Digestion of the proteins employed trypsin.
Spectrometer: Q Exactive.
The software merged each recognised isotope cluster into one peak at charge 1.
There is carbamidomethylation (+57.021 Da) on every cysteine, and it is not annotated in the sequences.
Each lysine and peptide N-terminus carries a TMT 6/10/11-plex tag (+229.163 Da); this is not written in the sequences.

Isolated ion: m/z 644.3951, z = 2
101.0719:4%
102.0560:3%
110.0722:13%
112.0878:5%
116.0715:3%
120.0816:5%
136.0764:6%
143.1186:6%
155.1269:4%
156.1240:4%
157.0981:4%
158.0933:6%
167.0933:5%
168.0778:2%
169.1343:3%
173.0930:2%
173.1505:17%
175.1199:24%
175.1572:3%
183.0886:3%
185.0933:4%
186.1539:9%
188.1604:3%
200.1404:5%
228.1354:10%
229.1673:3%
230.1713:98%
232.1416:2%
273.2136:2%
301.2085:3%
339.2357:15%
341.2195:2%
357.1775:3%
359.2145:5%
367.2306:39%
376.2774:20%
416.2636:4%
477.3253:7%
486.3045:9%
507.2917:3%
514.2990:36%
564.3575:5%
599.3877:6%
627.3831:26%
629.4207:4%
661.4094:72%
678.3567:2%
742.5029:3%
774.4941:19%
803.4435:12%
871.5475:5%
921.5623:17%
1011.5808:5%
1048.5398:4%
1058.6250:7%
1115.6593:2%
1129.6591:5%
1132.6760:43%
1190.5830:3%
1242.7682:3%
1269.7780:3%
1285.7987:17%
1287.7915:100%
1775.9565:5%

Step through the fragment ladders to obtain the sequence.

From precursor m/z 644.3951 and charge 2+, the neutral mass comes to 1286.776 Da.

We read the y series from the C-terminus, starting from water plus a proton (19.018):
y1 376.2774: +357.2596 = K(+229.16)
y2 477.3253: +101.0479 = T
y3 564.3575: +87.0322 = S
y4 661.4094: +97.0519 = P
y5 774.4941: +113.0847 = L/I
y6 921.5623: +147.0682 = F
MH+ exceeds the last y ion by 366.22, corresponding to H with the terminal +229.16

b ladder (N-terminus first), start = proton (1.007):
b1 367.2306: +366.2233 = H with the terminal +229.16
b2 514.2990: +147.0684 = F
b3 627.3831: +113.0841 = L/I

This spectrum was matched to HFLPSTK, which has a computed mass of 1286.775 Da. Telling L from I takes more than these masses.

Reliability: 99%
Peak identities:
imm H 110.0722
imm F 120.0816
intact tag 230.1713
a1+ 339.2357
b1+ 367.2306
y1+ 376.2774
y2+ 477.3253
a2+ 486.3045
b2+ 514.2990
y3+ 564.3575
a3+ 599.3877
b3+ 627.3831
y4+ 661.4094
y5+ 774.4941
y6+ 921.5623
precursor+ 1287.7915